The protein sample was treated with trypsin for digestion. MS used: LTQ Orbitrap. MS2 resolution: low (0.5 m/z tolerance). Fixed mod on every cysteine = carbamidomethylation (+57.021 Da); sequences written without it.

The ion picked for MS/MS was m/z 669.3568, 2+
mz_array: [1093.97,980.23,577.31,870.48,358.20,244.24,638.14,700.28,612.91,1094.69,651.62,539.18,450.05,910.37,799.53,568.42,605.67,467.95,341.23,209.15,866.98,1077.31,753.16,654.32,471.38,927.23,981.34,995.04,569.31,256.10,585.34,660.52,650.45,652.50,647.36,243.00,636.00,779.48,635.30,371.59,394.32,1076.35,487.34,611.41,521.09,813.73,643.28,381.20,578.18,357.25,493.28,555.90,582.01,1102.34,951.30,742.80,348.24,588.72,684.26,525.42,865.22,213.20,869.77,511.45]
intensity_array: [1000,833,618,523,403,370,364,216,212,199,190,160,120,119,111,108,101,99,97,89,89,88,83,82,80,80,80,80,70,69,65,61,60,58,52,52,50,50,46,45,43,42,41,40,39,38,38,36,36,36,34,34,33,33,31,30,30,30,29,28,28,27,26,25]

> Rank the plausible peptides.
[+42.0106]-AAPSVAVDNLNPK - secure

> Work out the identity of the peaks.
244.24 = y2, 358.20 = y3, 471.38 = y4, 585.34 = y5, 700.28 = y6, 799.53 = y7, 870.48 = y8, 577.31 = y11(2+), 612.91 = y12(2+), 467.95 = b5, 539.18 = b6, 638.14 = b7, 753.16 = b8, 980.23 = b10, 1094.69 = b11, 450.05 = b5-H2O, 521.09 = b6-H2O, 1076.35 = b11-H2O, 1077.31 = b11-NH3, 341.23 = a4 or y3-NH3, 568.42 = y11-H2O(2+) or y5-NH3, 981.34 = b10 isotope